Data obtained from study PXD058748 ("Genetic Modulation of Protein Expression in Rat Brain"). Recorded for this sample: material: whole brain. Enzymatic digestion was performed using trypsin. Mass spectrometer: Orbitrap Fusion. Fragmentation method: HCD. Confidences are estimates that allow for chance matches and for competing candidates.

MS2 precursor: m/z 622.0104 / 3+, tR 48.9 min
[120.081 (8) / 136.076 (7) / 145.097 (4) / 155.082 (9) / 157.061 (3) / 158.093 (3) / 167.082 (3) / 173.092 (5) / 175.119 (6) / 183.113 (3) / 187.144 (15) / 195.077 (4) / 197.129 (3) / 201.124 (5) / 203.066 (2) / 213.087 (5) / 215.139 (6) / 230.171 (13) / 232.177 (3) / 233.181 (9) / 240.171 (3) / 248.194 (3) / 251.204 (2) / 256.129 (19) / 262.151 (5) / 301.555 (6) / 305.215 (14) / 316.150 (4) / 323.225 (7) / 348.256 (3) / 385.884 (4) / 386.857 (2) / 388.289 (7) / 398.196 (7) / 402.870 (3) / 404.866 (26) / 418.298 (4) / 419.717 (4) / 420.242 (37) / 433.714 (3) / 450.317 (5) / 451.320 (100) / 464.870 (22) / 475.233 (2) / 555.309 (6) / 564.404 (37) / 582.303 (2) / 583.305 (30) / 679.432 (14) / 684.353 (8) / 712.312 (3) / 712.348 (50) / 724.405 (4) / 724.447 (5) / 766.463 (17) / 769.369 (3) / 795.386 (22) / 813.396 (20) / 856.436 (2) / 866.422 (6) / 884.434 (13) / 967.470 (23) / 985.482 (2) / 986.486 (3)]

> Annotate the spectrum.
136.076 → Imm-Y
145.097 → int TA-CO
155.082 → int TA-H2O
173.092 → int TA
183.113 → int LS-H2O
187.144 → int TL-CO
197.129 → int TL-H2O
201.124 → int LS
203.066 → int SD
215.139 → int TL
305.215 → intact tag
316.150 → int LSD
420.242 → b1
451.320 → y1
555.309 → a2
564.404 → y2
583.305 → b2
679.432 → y3
684.353 → a3
712.348 → b3
766.463 → y4
795.386 → b4-H2O
813.396 → b4
856.436 → a5
866.422 → b5-H2O
884.434 → b5
967.470 → b6-H2O
985.482 → b6

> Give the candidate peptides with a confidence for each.
1. [TMTpro]-DYETATLSDIK[TMTpro] [very high]

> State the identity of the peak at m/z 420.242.
The signal at m/z 420.242 is annotated b1: the first residue (D), charge 1+.